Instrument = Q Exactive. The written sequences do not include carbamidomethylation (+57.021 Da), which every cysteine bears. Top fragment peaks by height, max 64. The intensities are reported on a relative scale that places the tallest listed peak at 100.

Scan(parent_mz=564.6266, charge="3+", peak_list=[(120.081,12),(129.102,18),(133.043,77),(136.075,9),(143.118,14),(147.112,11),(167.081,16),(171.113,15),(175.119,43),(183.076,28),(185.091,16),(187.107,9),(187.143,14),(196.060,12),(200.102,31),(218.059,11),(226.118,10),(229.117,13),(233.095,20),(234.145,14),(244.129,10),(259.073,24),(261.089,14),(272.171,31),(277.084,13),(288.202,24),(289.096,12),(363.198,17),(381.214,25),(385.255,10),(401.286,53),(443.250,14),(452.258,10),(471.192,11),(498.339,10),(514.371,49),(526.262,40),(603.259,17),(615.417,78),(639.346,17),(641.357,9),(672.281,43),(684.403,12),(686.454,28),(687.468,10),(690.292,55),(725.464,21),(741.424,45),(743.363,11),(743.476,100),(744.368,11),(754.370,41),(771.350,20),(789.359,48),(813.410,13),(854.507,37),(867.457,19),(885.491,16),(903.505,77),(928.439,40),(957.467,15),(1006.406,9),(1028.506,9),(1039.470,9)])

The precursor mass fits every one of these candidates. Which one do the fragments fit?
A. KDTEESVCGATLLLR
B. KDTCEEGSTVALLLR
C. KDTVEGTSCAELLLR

A fits best. Matched b and y ions per candidate: 14 for A, 5 for B and 5 for C.

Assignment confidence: 99%
Explained peaks: 175.119 y(1), 288.202 y(2), 401.286 y(3), 514.371 y(4), 615.417 y(5), 686.454 y(6), 743.476 y(7), 903.505 y(8), 452.258 y(8) 2+, 244.129 b(2), 603.259 b(5), 690.292 b(6), 789.359 b(7), 1006.406 b(9), 725.464 y(7)-H2O, 885.491 y(8)-H2O, 443.250 y(8)-H2O 2+, 226.118 b(2)-H2O, 672.281 b(6)-H2O, 771.350 b(7)-H2O, 187.107 internal-SV, 218.059 internal-CG, 289.096 internal-CGA, 133.043 immonium C(cam), 687.468 y(6) iso1